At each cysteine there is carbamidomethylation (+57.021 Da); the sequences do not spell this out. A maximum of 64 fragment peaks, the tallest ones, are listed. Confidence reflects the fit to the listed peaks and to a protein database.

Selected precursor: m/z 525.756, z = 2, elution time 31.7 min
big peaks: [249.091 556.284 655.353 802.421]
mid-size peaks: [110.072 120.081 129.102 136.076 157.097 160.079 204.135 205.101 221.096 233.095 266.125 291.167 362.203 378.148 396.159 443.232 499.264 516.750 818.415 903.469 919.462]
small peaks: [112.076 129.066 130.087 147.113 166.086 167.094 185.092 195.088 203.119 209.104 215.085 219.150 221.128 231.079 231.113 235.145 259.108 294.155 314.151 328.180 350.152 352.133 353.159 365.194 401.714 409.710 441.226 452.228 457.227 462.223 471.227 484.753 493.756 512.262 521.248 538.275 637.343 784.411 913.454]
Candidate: M[Oxidation]TFVGHASGK
Est. probability: 0.99
Runners-up: none
Mods: oxidation on M1
Molecular formula: C45H71N13O14S
Monoisotopic mass: 1049.4964 Da
Cleavages seen: 9 of 9
Protein match: Fanconi anemia group M protein (FANCM, Q8IYD8)
Order not fixed by the main ion series: none
Fragment matches: imm(H) = 110.072, imm(F) = 120.081, y1-H2O = 129.102, y1-NH3 = 130.087, y1 = 147.113, int(VG) = 157.097, int(GH-CO) = 167.094, b2-CH4SO = 185.092, int(GH) = 195.088, y2 = 204.135, int(HA) = 209.104, a2 = 221.096, b2-H2O = 231.079, b2 = 249.091, int(GHA) = 266.125, y3 = 291.167, int(VGH) = 294.155, y7++ = 328.180, int(GHAS) = 353.159, y4 = 362.203, int(VGHA) = 365.194, b3-H2O = 378.148, b3 = 396.159, y8++ = 401.714, int(FVGH) = 441.226, y9-H2O++ = 443.232, parent-CH4SO++ = 493.756, y5 = 499.264, parent-H2O++ = 516.750, y6-H2O = 538.275, y6 = 556.284, y7-H2O = 637.343, y7 = 655.353, y8-H2O = 784.411, y8 = 802.421, y9 = 903.469

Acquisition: Species of origin: Homo sapiens. Note that fragmentation was by HCD.